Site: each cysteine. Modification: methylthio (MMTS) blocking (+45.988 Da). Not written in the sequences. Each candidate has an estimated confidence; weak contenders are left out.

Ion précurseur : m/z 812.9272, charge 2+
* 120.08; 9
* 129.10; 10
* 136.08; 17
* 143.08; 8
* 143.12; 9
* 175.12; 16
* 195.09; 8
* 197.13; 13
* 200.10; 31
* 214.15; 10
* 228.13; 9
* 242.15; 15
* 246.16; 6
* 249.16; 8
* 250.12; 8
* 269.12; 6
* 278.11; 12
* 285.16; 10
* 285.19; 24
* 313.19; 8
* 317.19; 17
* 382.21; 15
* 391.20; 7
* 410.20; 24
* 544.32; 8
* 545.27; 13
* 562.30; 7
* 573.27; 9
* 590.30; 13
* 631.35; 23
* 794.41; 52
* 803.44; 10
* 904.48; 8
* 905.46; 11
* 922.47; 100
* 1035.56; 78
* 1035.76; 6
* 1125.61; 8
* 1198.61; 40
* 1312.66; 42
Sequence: AAGLNYIQYSNIAAR
Match confidence: 99%
Mods: none
Elemental formula: C72H113N21O22
Monoisotopic mass: 1623.8369 Da
Mass error: +1.8 ppm
Explained intensity: 82%
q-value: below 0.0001
Protein's organism: Diaphorina citri
Assigned peaks: y1 175.12, y2 246.16, y3 317.19, y5 544.32, y6 631.35, y7 794.41, y8 922.47, y9 1035.56, y10 1198.61, y11 1312.66, b2 143.08, b3 200.10, b4 313.19, b6 590.30, b5-NH3 410.20, b6-NH3 573.27, a4 285.19, a6 562.30, internal IQ-CO 214.15, internal LN 228.13, internal IQ 242.15, internal NY-CO 250.12, internal NY 278.11, internal GLN 285.16, internal LNY 391.20, Y immonium 136.08

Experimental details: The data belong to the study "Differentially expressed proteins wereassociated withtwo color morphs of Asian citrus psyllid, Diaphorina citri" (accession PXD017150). This one is from Diaphorina citri. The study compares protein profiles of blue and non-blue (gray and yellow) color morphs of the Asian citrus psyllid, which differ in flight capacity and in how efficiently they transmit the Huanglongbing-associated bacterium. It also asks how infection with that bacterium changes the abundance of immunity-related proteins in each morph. Cleaved with trypsin. Data acquired on Q Exactive.